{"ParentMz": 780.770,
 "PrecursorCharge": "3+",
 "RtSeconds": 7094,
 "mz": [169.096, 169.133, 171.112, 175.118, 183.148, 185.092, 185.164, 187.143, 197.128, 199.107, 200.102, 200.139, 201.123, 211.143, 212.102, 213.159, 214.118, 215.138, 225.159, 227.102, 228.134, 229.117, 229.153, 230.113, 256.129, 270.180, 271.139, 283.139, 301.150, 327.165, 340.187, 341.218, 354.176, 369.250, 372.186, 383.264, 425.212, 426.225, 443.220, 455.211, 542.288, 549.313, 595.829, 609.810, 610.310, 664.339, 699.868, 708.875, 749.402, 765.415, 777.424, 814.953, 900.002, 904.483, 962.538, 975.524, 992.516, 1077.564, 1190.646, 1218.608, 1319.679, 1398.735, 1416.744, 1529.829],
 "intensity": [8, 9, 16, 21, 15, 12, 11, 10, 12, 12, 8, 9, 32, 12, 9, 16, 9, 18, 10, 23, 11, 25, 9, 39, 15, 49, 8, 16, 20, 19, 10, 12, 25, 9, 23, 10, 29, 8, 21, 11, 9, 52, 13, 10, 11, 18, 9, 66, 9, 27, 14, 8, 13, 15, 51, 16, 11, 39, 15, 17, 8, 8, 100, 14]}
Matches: {"TGAAAAVGLVLPELN[Deamidated]GKLDGFAVR": "99%"}
Cleavages seen: 16 of 23
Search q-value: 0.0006
Observed mass: 2339.288 Da
Matched peaks: y13 1416.744 | y13++ 708.875 | y5 549.313 | y9 962.538 | VGL internal 270.180 | y10 1077.564 | b3 230.113 | LN[Deamidated]-CO internal 201.123 | b6-H2O 425.212 | y14++ 765.415 | LN[Deamidated] internal 229.117 | b5-H2O 354.176 | b5 372.186 | PE internal 227.102 | y1 175.118 | b6 443.220 | b4 301.150 | y6 664.339 | b4-H2O 283.139 | AV internal 171.112 | LV internal 213.159 | y11 1190.646 | LP-CO internal 183.148 | y7 777.424 | y14 1529.829 | y11++ 595.829 | y17++ 900.002 | AVGL internal 341.218 | PE-CO internal 199.107 | LP internal 211.143 | PELN[Deamidated] internal 455.211 | LV-CO internal 185.164 | AVG internal 228.134 | LPE internal 340.187 | GLVL internal 383.264 | y13-H2O++ 699.868 | AAA internal 214.118 | b7 542.288 | b3-H2O 212.102 | VGLV internal 369.250 | y15++ 814.953 | y12 1319.679 | y13-H2O 1398.735 | GAAA internal 271.139 | GAA internal 200.102

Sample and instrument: The digesting enzyme was trypsin. Spectra were recorded on Q Exactive Plus using HCD fragmentation.